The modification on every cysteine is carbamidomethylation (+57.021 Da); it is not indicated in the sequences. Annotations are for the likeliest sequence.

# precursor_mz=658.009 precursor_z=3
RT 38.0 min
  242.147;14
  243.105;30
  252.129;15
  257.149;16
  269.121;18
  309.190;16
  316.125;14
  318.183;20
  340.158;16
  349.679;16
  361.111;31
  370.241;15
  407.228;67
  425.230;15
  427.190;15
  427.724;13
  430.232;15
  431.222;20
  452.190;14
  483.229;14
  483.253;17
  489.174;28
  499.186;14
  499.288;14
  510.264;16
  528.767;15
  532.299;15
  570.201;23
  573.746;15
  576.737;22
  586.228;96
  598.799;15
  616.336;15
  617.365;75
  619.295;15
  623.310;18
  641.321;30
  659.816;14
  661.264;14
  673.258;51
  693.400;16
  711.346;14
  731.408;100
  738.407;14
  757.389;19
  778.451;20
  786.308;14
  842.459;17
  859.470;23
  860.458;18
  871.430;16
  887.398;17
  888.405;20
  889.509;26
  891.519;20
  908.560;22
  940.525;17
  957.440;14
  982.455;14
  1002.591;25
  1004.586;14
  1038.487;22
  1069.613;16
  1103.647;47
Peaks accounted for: 407.228 y3 | 617.365 y5 | 309.190 y5^2+ | 731.408 y6 | 859.470 y7 | 430.232 y7^2+ | 641.321 b6 | 887.398 b8 | 842.459 y7-17 | 510.264 b5-17 | 623.310 b6-18 | 982.455 b9-18 | 340.158 int PQN | 427.190 int SPQN | 489.174 int QNMD | 586.228 int PQNMD
Top hit: TISPQNMDILQNPLM[Oxidation]IK
Estimated probability: 0.90
Elemental formula: C85H146N22O27S2
Cleavages seen: 6 of 16
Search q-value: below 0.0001
From protein: Alpha-N-acetylgalactosaminidase (Naga, Q9QWR8)
Species: Mus musculus
Precursor neutral mass: 1971.005 Da

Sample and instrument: Organism of origin: Mus musculus. The study asks how macrophage metabolism and proteome are reprogrammed in two mouse models of beta-globin disorders: Berkeley sickle cell mice (Berk-ss) and beta-thalassemia mice (Hbbth3/+). Both are compared with background C57BL6/J mice. Spleen macrophages, liver macrophages and peripheral blood mononuclear cells were profiled by metabolomics and proteomics. Sample details: material: spleen macrophages; health: beta-thalassemia; genotype: Hbbth3/+ (heterozygous beta1/beta2 globin deletion). Proteolysis: trypsin. The mass spectrometer was timsTOF Pro 2.